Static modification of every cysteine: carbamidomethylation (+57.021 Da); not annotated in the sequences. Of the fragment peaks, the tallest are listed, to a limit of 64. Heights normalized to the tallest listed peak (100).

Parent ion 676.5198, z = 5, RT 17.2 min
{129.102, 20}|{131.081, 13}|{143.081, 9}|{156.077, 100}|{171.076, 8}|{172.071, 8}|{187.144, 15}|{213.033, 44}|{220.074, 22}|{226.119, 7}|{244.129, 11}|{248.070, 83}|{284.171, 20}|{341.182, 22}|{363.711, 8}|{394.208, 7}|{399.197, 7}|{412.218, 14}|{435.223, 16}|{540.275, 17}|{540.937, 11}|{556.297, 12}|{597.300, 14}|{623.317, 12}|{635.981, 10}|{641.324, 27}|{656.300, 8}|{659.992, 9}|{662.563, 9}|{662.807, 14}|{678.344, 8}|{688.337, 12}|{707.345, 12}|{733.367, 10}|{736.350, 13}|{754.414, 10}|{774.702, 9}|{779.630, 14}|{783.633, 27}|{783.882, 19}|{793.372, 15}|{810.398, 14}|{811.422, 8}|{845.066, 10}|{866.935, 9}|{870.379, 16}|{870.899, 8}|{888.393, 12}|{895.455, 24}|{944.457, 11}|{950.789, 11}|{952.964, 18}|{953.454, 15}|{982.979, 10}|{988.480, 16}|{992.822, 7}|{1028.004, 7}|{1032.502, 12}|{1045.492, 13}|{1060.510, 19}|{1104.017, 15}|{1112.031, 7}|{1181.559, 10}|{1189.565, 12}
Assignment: SCPDKAQTIGNSGSAN[Deamidated]GIHQQDKAQKQEDKH
How sure: very high, 99%
Formula: C136H220N46O53S
Explained intensity: 58%
Protein: CAP-Gly domain-containing linker protein 2 (CLIP2, Q9UDT6)
Location: 1016-1046
Residues the ladder does not order: S1-C2, P3-T8, G10-N11, H19-D22, K23-K26, Q27-E28
Identified fragments: 156.077 [y1], 248.070 [b2], 641.324 [internal-PDKAQT], 895.455 [y15^2], 341.182 [internal-PDK], 220.074 [a2], 284.171 [y2], 1060.510 [y19^2], 952.964 [y16^2], 540.275 [internal-PDKAQ], 870.379 [b8-H2O], 988.480 [y17^2], 1104.017 [y20^2], 793.372 [y22^3], 810.398 [y13^2], 412.218 [internal-PDKA], 597.300 [y15^3], 736.350 [y20^3], 888.393 [b8], 707.345 [y19^3], 556.297 [y9^2], 688.337 [y18^3], 1189.565 [y22^2], 244.129 [internal-DK], 944.457 [y16-NH3^2], 866.935 [y14^2], 656.300 [y5], 172.071 [internal-GN], 399.197 [y3]

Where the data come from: The sample derives from Homo sapiens. Experimental condition: clinical group: histologically normal; time: fetal; material: heart; extract: basic reversed-phase peptide fractionation; method: basic reversed-phase fractionation, LTQ Orbitrap Elite; fraction: 01. Ions fragmented via HCD.